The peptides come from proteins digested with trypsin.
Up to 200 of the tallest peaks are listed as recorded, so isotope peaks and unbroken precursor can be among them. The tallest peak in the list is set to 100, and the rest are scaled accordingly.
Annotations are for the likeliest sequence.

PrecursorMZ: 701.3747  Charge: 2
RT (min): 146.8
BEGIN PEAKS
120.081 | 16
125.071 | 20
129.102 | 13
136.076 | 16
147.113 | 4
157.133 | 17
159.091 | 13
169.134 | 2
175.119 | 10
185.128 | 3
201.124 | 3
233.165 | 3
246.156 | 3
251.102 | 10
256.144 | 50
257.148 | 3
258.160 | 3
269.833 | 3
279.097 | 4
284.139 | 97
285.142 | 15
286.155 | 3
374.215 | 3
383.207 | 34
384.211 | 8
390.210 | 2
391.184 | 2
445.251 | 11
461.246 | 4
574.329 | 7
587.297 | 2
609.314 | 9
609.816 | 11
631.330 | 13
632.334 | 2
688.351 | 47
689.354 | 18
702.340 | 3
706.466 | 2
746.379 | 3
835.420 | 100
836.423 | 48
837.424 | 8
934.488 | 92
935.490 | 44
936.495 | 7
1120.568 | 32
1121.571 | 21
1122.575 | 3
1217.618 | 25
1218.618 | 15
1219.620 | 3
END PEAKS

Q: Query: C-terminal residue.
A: Arginine, R.

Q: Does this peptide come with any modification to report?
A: No, none to report.

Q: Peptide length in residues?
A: 12 residues.

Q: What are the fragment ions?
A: 175.12 y1 +R; 246.16 y2 +A; 374.22 y3 +Q; 445.25 y4 +A; 631.33 y5 +W; 688.35 y6 +G; 835.42 y7 +F; 934.49 y8 +V; 1120.57 y9 +W; 1217.62 y10 +P; 609.31 y10++; 185.13 b2 +AI; 157.13 a2; 256.14 internal PW-CO; 258.16 internal WV-CO; 284.14 internal PW; 286.16 internal WV; 383.21 internal PWV; 587.30 internal PWVFG; 120.08 F immonium; 159.09 W immonium; 257.15 internal PW-CO M+1; 285.14 internal PW M+1; 384.21 internal PWV M+1; 609.82 y10++ M+1; 632.33 y5 M+1; 689.35 y6 M+1; 836.42 y7 M+1; 837.42 y7 M+2; 935.49 y8 M+1; 936.50 y8 M+2; 1121.57 y9 M+1; 1122.58 y9 M+2; 1218.62 y10 M+1; 1219.62 y10 M+2

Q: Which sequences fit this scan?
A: AIPWVFGWAQAR, probability 99%

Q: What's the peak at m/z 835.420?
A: That peak, m/z 835.420, is y7: the last 7 residues (FGWAQAR), charge 1+.

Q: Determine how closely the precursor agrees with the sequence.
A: Error -0.4 ppm vs. calculated m/z 701.3749.

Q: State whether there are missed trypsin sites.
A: Missed sites: 0.